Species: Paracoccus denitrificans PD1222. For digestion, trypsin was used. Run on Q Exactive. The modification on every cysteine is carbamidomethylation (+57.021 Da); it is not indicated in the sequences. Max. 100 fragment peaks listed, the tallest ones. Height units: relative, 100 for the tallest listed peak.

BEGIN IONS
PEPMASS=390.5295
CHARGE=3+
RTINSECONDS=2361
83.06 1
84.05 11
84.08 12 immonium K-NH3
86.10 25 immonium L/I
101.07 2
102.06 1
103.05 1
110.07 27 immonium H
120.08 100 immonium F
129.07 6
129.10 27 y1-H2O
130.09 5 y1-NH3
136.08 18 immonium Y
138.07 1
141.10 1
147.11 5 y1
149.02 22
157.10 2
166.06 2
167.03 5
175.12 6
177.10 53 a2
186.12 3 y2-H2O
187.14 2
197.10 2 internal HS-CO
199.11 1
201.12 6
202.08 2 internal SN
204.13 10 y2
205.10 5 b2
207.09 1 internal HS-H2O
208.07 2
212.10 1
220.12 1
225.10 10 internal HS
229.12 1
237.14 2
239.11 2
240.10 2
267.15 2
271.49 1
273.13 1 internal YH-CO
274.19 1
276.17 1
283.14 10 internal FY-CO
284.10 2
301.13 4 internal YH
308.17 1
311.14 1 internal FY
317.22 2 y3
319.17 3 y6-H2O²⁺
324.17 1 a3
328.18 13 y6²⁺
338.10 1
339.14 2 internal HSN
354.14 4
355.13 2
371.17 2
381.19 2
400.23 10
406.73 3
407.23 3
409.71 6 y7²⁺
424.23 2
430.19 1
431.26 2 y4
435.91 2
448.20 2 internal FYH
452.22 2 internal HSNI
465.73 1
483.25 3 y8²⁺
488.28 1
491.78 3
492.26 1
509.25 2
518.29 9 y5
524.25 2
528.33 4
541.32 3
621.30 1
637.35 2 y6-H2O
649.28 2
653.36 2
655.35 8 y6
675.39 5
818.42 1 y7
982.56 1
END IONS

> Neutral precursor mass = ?
Taking the proton mass 1.00728 off the m/z and then multiplying by 3 gives 1168.567 Da.

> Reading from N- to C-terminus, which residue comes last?
Residue: lysine (K).

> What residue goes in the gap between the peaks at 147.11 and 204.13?
The difference is 57.02, which corresponds to glycine (G), residue mass 57.02.

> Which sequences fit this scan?
GFFYHSNIGK
Conf.: 0.99
Alternatives: none found
Further peaks fit a co-eluting peptide: QQDIGVSHVGLHFKPQR (5+), giving y1 (175.12); y3 (400.23); y4 (528.33); y5 (675.39); y8 (982.56)